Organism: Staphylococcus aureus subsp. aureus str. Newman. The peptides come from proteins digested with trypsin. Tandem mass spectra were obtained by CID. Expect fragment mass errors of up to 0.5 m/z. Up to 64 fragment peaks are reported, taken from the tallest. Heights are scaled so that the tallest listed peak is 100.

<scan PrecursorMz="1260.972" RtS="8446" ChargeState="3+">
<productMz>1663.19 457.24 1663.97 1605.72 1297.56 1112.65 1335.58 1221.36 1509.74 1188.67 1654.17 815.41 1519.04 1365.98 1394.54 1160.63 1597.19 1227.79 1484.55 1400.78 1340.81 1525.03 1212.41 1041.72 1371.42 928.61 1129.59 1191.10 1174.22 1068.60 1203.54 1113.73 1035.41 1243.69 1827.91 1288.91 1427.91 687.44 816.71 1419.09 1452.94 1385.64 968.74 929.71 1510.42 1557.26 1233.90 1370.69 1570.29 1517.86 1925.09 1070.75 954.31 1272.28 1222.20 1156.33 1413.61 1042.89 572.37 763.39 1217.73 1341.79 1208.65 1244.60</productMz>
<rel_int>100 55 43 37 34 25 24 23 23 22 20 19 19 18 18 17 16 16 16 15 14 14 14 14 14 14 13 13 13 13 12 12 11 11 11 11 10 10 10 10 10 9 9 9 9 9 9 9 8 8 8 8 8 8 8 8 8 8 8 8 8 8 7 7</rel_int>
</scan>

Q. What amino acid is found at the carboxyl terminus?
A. Arginine, written R.

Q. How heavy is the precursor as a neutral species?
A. The expression (m/z − 1.00728) × 3 evaluates to 3779.894 Da.

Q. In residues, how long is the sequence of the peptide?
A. The peptide has 35 residues.

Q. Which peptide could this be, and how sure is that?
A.
#1 LFTSESVTEGHPDKIADQVSDAILDAILKDDPNAR (confident)

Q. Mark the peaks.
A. 457.24 (y4) | 572.37 (y5) | 687.44 (y6) | 815.41 (y7) | 928.61 (y8) | 1041.72 (y9) | 1112.65 (y10) | 1227.79 (y11) | 1340.81 (y12) | 1525.03 (y14) | 763.39 (y14 2+) | 1035.41 (y19 2+) | 1191.10 (y22 2+) | 1297.56 (y24 2+) | 1365.98 (y25 2+) | 1394.54 (y26 2+) | 1509.74 (y28 2+) | 1068.60 (y30 3+) | 1188.67 (b11) | 1400.78 (b13) | 1827.91 (b17) | 1221.36 (b23 2+) | 1335.58 (b25 2+) | 1370.69 (b26 2+) | 1605.72 (b30 2+) | 1663.19 (b31 2+) | 968.74 (y18-H2O 2+) | 1212.41 (b23-H2O 2+) | 1654.17 (b31-H2O 2+) | 1160.63 (a11) | 1070.75 (y20 2+ or b30 3+) | 929.71 (y8 13C) | 1042.89 (y9 13C) | 1113.73 (y10 13C) | 1341.79 (y12 13C)